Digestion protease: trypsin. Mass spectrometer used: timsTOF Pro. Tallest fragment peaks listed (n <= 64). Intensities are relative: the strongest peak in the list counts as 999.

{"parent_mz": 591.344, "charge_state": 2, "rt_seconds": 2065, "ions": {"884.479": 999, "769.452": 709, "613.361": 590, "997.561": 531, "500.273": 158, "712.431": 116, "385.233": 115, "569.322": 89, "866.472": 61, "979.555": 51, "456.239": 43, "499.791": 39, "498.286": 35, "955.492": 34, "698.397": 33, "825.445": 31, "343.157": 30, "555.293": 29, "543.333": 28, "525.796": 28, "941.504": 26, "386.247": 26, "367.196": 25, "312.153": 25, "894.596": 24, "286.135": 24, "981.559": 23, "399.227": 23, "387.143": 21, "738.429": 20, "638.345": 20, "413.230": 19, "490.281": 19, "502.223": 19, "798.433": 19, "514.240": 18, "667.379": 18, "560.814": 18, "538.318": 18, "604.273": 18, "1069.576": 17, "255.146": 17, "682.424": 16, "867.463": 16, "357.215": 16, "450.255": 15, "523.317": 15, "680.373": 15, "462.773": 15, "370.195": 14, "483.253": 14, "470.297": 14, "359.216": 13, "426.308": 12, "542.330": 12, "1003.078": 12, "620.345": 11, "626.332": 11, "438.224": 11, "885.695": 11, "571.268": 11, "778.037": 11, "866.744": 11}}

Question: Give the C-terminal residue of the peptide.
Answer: R, arginine.

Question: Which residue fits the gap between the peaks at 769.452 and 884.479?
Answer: A difference of 115.027 is observed; it matches aspartate (D), residue mass 115.027.

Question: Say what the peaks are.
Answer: [(500.273, "y(4)"), (613.361, "y(5)"), (712.431, "y(6)"), (769.452, "y(7)"), (385.233, "y(7)++"), (884.479, "y(8)"), (997.561, "y(9)"), (413.230, "b(4)"), (569.322, "b(6)"), (682.424, "b(7)"), (255.146, "y(2)-NH3"), (483.253, "y(4)-NH3"), (866.472, "y(8)-H2O"), (867.463, "y(8)-NH3"), (979.555, "y(9)-H2O"), (490.281, "y(9)-H2O++")]

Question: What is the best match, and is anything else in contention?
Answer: {"AIIDGVIDIPR": "near certain"}

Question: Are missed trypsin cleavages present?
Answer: Missed sites: 0.

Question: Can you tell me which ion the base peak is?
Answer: The m/z 884.479 peak is y(8), meaning the last 8 residues (DGVIDIPR), charge 1+.